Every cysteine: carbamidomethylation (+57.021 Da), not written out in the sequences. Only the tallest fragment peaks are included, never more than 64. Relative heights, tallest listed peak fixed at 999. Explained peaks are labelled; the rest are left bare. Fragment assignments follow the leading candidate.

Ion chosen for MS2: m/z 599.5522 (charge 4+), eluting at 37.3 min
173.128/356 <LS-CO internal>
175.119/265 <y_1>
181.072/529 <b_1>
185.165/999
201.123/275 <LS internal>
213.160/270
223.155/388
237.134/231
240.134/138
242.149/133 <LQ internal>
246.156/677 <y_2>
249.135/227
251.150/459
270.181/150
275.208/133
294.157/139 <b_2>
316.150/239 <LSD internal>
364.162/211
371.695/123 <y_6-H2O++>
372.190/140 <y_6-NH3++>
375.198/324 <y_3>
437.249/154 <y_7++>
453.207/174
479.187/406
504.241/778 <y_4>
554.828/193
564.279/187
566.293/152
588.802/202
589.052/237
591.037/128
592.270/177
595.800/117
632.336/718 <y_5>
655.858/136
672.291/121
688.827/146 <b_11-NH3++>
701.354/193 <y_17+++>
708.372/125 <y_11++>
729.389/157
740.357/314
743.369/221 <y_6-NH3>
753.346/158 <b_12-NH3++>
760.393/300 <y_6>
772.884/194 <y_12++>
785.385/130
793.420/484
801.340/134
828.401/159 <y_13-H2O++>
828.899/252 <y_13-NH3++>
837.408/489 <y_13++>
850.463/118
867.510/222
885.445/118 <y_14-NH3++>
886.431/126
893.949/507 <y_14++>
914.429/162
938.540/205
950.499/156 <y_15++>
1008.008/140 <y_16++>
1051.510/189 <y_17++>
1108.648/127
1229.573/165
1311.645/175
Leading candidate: [+43.0058]-HLSDIIEEREQELQKEEAR
P(correct): 99%
PTMs: carbamylation on the N-terminus
Chemical formula: C99H163N31O38
Theoretical neutral mass: 2394.1775 Da
Precursor mass error: +0.9 ppm
Intensity explained: 51%
Bonds covered: 15 of 18
Protein: Spectrin alpha chain, erythrocytic 1 (SPTA1, P02549)
Protein positions: 2133-2151
Organism: Homo sapiens
Order not fixed by the main ion series: R9-E12

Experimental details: Origin (species): Homo sapiens. Conditions of this sample: material: lung tissue; clinical group: adjacent non-tumor lung; method: label-free LC-MS/MS, Q Exactive, basic reversed-phase fractionation; fraction: bRPLC fraction 03. Protein digestion was performed with trypsin. The fragmentation method was HCD.